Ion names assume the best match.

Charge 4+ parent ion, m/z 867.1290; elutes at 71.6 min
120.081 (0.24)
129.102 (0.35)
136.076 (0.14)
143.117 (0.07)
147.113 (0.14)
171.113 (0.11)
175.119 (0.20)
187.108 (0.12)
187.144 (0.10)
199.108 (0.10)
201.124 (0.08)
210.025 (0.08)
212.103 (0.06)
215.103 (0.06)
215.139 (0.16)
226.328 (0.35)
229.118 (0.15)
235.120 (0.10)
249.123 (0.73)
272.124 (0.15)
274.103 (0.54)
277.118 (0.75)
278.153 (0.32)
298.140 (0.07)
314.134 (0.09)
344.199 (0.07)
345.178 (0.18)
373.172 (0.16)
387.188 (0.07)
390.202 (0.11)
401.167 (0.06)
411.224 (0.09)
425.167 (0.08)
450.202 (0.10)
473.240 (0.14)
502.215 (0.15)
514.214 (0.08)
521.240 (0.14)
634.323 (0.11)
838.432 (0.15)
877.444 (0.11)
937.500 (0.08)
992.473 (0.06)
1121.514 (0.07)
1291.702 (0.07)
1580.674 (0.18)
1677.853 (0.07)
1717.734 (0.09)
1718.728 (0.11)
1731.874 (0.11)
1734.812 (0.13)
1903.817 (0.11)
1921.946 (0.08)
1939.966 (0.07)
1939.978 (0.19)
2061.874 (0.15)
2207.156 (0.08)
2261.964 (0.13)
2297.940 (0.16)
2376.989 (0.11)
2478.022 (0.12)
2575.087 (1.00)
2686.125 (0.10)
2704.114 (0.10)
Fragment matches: 2575.087 y23, 277.118 b2, 249.123 a2, 274.103 internal TGD, 129.102 y1-H2O, 278.153 y2, 120.081 imm. F, 1580.674 y14, 215.139 internal IT, 373.172 internal TGDV, 2061.874 y18, 272.124 internal GDV, 229.118 internal VE, 473.240 b4-H2O, 521.240 y5, 147.113 y1, 2261.964 y20, 187.108 internal DV-CO, 2478.022 y22, 2376.989 y21, 634.323 y6, 171.113 internal PT-CO, 1718.728 y15 iso1, 877.444 y8, 390.202 b3, 1903.817 y16, 2686.125 y24-H2O, 450.202 y4, 199.108 internal PT, 187.144 internal IT-CO, 1717.734 y15, 314.134 internal PTD, 201.124 internal VE-CO, 514.214 internal PTDAE, 387.188 internal ITGD, 1121.514 y10, 992.473 y9, 401.167 internal GDVE, 215.103 internal DV
Interpretation: EFITGDVEPTDAESAWHSENEEDDKLAGDMK
ID confidence: 99%
Modified residues: none; Elemental formula: C146H217N37O59S; Error: +0.9 ppm; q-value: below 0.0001; Neutral mass: 3464.487 Da

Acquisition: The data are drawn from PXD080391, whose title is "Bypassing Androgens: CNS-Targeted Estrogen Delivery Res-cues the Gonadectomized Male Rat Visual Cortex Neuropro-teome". Sampled organism(s): Rattus norvegicus. The sample: strain: Brown Norway; material: visual cortex. Enzymatic digestion was performed using trypsin. Spectra were acquired on Orbitrap Exploris 480.